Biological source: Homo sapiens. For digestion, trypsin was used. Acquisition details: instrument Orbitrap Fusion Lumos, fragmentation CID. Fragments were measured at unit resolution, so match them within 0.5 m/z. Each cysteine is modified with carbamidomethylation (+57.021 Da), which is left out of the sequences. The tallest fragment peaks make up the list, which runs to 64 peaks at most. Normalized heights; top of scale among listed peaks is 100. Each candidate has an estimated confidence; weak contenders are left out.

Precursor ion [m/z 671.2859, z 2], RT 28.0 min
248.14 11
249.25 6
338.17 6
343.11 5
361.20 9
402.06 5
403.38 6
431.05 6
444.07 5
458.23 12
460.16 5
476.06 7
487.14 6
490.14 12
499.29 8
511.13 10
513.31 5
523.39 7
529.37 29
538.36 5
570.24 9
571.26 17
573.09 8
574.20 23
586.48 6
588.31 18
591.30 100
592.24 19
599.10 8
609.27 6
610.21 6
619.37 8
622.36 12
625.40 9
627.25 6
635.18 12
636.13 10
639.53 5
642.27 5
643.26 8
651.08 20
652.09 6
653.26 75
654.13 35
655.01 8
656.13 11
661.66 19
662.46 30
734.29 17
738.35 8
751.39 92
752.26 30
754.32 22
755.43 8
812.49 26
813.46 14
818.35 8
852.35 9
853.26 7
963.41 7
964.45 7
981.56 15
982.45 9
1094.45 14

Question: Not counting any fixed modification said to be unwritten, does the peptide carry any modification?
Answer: Negative.

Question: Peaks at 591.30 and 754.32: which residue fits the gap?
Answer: Observed difference: 163.02. Matching residue: tyrosine (Y). Residue mass: 163.06.

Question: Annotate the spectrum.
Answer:
ion	m/z
y2 +ND	248.14
y3 +L	361.20
y4 +E	490.14
y5 +T	591.30
y6 +Y	754.32
b5	588.31
b6 +Y	751.39
b7 +T	852.35
b8 +E	981.56
b9 +L	1094.45
y3-18	343.11
b4-18	499.29
b5-18	570.24
b5-17	571.26
b6-17	734.29
b8-18	963.41
b8-17	964.45
parent-18^2	662.46
y5+i	592.24
b6+i	752.26
y6+i	755.43
b8+i	982.45

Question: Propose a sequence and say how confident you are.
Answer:
1. EICNAYTELND	99%